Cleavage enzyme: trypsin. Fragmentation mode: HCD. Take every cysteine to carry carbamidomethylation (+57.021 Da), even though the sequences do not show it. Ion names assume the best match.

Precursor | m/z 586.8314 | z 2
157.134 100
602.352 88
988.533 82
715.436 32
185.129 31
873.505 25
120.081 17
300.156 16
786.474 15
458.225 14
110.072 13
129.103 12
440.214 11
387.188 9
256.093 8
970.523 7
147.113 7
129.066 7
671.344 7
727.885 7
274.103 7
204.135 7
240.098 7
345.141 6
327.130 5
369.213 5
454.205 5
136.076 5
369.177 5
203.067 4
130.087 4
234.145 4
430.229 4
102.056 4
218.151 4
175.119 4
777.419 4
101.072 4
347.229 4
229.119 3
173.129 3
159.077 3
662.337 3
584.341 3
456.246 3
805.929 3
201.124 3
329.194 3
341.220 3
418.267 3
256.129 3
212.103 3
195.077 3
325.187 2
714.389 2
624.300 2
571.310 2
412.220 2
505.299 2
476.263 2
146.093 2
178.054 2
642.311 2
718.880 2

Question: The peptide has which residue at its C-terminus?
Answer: Lysine, written K.

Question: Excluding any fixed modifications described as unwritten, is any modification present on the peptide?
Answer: No.

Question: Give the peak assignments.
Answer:
ion	m/z
y1	147.113
y2	234.145
y3	347.229
y4	418.267
y5	505.299
y6	602.352
y7	715.436
y8	786.474
y9	873.505
y10	988.533
b2	185.129
b3	300.156
b4	387.188
b5	458.225
b6	571.310
y1-H2O	129.103
y1-NH3	130.087
y6-H2O	584.341
y10-H2O	970.523
b4-H2O	369.177
b5-H2O	440.214
a2	157.134
a5	430.229
int SA	159.077
int LS-CO	173.129
int LS	201.124
int DS	203.067
int ID	229.119
int DSA-H2O	256.093
int PSA	256.129
int DSA	274.103
int SALP	369.213
int PSALS	456.246

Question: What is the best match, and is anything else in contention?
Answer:
1. AIDSALPSALSK	confident, 99%

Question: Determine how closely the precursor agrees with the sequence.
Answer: The error is +2.9 ppm relative to the theoretical m/z of 586.8297.

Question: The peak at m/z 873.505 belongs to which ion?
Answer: m/z 873.505: y9, the last 9 residues (SALPSALSK), charge 1+.